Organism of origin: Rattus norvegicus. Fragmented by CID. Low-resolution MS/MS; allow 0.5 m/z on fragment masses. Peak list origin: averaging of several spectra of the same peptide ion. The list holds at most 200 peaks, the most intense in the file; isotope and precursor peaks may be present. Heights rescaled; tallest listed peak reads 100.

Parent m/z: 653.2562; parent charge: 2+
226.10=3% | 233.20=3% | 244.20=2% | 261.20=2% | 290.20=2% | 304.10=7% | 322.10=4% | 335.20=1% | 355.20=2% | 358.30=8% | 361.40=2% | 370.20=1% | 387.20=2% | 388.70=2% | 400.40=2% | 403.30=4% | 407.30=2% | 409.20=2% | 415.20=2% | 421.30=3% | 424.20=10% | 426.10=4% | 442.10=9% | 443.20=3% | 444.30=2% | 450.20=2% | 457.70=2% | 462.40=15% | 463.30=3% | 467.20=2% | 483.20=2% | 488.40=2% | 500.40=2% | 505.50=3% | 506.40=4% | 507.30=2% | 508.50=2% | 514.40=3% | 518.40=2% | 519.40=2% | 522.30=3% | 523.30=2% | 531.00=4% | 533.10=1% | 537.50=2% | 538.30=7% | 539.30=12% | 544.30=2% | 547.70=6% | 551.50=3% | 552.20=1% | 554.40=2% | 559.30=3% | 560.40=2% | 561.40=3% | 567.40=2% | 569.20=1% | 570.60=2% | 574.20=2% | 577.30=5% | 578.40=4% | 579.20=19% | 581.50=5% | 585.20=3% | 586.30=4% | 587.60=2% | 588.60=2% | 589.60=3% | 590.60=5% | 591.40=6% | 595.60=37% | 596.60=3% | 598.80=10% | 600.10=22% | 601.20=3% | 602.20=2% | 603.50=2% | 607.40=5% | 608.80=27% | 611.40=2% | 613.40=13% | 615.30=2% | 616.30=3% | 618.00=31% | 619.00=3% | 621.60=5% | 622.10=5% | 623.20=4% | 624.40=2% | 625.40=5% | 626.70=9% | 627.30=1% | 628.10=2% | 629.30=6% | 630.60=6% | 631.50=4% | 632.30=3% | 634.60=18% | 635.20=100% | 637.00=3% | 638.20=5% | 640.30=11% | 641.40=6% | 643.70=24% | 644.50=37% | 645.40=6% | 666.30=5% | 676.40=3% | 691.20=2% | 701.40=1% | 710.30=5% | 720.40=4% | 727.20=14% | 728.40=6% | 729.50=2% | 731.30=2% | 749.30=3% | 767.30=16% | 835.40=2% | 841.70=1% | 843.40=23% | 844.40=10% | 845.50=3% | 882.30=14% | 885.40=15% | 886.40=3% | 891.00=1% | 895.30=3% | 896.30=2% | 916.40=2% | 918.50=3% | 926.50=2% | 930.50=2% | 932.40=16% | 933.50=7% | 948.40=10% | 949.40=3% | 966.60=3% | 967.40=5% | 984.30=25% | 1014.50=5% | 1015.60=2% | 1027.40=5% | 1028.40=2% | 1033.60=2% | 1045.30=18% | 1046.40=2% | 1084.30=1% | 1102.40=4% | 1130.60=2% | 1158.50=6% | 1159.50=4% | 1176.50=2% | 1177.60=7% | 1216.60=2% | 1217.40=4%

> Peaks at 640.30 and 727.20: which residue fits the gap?
Subtraction gives 86.90, which matches the residue mass of serine (S) (87.03).

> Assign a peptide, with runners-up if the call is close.
- YSAPC[Carbamidomethyl]STDYGNA, probability 99%

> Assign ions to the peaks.
261.20 -> y3, 424.20 -> y4, 539.30 -> y5, 640.30 -> y6, 727.20 -> y7, 984.30 -> y9, 322.10 -> b3, 579.20 -> b5, 666.30 -> b6, 767.30 -> b7, 882.30 -> b8, 1045.30 -> b9, 1102.40 -> b10, 304.10 -> b3-H2O, 749.30 -> b7-H2O, 1027.40 -> b9-H2O, 644.50 -> parent-H2O²⁺, 641.40 -> y6+i, 1028.40 -> b9-H2O+i, 1046.40 -> b9+i